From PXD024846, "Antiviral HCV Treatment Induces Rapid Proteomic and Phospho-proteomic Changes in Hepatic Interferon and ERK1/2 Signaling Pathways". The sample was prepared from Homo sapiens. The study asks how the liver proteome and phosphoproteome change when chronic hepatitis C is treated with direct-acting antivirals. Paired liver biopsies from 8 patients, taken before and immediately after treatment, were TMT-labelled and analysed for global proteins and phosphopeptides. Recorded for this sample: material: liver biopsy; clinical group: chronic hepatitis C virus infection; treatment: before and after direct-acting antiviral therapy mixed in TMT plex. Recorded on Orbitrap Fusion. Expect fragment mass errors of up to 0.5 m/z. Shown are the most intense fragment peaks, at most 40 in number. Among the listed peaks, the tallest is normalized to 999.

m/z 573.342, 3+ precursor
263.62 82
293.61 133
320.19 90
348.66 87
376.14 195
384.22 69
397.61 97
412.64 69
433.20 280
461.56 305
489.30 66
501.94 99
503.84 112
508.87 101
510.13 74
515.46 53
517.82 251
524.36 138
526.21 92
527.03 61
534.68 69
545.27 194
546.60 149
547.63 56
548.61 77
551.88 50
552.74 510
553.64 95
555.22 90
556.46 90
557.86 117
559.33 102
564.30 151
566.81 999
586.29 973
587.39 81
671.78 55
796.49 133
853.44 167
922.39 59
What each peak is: b3-H3PO4++ at 263.62, y3++ at 293.61, b4-H3PO4++ at 320.19, b5-H3PO4++ at 348.66, y1 at 376.14, b6-H3PO4++ at 384.22, b5++ at 397.61, b7-H3PO4++ at 412.64, b6++ at 433.20, b7++ or b8-H3PO4++ at 461.56, y2 at 489.30, b8++ at 510.13, b9-H3PO4++ at 517.82, b3-H3PO4 at 526.21, b9-H2O++ at 557.86, b9++ at 566.81, y3 at 586.29, y3 iso1 at 587.39, b11++ at 671.78, y5 at 796.49, y6 at 853.44, b7 at 922.39
Peptide: [TMT6plex]-RGT[Phospho]IGAGPIPIK[TMT6plex] (0.99)
Chemical formula: C69[13C]8H135N18[15N]2O21P
Calculated mass: 1717.0057 Da
Backbone bonds with an ion: 7 of 11
Source protein: Protein MTSS 1 (MTSS1, O43312)
Residues: 601-612
Neutral mass: 1717.004 Da